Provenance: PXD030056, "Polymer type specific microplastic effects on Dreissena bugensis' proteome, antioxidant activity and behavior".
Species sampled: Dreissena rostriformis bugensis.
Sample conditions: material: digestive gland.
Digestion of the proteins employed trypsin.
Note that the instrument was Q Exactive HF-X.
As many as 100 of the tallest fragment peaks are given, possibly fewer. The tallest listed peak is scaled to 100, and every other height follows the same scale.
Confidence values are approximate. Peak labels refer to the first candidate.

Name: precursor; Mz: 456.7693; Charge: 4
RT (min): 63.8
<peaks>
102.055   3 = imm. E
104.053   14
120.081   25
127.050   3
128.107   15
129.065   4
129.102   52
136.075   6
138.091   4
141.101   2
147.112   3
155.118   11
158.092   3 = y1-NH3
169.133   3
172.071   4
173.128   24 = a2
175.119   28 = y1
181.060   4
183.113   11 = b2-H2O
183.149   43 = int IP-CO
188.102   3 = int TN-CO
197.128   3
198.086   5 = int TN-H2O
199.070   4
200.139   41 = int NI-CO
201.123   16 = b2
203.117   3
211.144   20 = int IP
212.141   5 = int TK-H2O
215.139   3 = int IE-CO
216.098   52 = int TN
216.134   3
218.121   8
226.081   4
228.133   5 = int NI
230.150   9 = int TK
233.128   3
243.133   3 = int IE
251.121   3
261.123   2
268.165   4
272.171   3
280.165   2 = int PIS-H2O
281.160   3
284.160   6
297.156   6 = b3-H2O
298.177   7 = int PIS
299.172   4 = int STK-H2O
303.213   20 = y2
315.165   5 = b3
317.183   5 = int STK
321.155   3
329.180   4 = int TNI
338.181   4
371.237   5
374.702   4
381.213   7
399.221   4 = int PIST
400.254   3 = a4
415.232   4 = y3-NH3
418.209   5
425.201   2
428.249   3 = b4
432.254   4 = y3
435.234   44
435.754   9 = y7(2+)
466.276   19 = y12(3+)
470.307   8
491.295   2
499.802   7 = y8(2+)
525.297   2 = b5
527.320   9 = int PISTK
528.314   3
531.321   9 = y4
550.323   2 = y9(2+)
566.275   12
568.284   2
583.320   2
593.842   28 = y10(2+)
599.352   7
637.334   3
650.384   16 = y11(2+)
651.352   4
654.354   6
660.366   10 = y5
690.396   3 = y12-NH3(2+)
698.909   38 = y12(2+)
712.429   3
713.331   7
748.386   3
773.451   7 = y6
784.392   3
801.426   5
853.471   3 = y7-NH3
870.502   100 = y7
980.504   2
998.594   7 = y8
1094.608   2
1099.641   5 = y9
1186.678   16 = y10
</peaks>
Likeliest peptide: VTNIPISTKPIEVEKR, almost certain, 99%
Modifications: none
Calculated monoisotopic mass: 1823.0516 Da
Protein match: Transglutaminase-like domain-containing protein (DPMN_165243, A0A9D4EVQ6)
Protein positions: 580-595
Observed mass: 1823.048 Da
Residues the ladder does not order: V1-T2